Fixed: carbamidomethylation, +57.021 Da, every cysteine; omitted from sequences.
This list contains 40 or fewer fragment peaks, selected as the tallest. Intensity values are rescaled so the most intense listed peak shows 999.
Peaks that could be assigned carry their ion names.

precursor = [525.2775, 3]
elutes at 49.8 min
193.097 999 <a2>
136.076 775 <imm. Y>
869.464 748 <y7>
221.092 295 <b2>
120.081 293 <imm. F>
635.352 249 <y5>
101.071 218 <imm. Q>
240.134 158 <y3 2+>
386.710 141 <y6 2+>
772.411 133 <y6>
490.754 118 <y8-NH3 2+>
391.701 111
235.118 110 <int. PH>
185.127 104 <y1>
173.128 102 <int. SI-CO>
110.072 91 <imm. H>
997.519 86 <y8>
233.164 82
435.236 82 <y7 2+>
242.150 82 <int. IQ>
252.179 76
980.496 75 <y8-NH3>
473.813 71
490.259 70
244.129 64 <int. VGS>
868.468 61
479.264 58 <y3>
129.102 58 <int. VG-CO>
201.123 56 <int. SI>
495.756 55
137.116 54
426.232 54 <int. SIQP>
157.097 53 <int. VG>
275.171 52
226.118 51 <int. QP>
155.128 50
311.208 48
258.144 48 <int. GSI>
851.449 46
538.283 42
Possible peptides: {"GYVGSIQPHGVFFR[+10.0083]": "very strong"}
Modified residues: a heavy SILAC label on R14
Calculated mass: 1572.8077 Da
Precursor mass error: +1.9 ppm
Bond coverage: 7 of 13
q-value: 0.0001
Source protein: Protein RRP5 homolog (PDCD11, Q14690)
Position in protein: 1329-1342
Order not fixed by the main ion series: G1-Y2, V3-I6, G10-V11

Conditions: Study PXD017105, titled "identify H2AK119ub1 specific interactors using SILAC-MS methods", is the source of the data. Species: Homo sapiens. Experimental condition: strain: HEK293T; material: nuclear extract pull-down; extract: mononucleosome pull-down, in-gel digest; bait: H2AK119ub1 mononucleosome and unmodified H2A mononucleosome mixed. Proteins were digested with trypsin. How were the spectra acquired? On Q Exactive, using HCD.